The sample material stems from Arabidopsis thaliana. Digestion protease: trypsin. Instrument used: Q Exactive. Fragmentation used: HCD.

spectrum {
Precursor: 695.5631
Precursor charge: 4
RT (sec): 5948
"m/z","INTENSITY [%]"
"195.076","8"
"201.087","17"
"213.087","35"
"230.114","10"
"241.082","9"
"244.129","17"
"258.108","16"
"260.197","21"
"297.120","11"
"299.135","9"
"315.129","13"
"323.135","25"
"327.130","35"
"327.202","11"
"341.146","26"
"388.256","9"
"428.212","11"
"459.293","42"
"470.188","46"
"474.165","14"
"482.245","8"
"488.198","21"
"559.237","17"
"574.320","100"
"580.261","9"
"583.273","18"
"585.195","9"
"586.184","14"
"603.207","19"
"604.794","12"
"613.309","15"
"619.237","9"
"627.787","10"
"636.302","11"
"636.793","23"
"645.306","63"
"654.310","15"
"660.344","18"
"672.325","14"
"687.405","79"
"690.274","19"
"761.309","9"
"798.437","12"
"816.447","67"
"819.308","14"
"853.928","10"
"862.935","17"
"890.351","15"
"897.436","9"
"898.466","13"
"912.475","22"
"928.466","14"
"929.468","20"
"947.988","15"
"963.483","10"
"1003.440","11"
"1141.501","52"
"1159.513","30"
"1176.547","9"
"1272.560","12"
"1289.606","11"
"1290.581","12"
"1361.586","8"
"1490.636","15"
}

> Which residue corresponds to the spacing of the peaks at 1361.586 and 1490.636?
Delta = 129.050; match: glutamate (E) (residue mass 129.043).

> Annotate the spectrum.
574.320 y5
687.405 y6
816.447 y7
645.306 y11++
1141.501 b10-H2O
470.188 b4-H2O
459.293 y4
213.087 b2-H2O
327.130 internal-PDN
1159.513 b10
341.146 b3-H2O
636.793 y11-NH3++
260.197 y2
488.198 b4
603.207 internal-PDNM[Oxidation]E
583.273 b5-H2O
201.087 internal-AE
244.129 internal-KD
258.108 internal-QE
654.310 b6-H2O
1490.636 b13
613.309 y11-CH4SO++
672.325 b6
474.165 internal-PDNM[Oxidation]
315.129 internal-DAQ
798.437 y7-H2O
1289.606 y11
636.302 y11-H2O++
428.212 internal-IDAQ
230.114 internal-TQ
963.483 y8
388.256 y3
580.261 b10++
897.436 b8-H2O
482.245 y8++
1361.586 b12

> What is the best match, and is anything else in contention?
ETQELAKDEDMAEPDNM[Oxidation]EIDAQIK
How sure: 0.99
Alternatives: none

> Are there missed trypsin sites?
Cleavage was missed after K7, for a total of 1.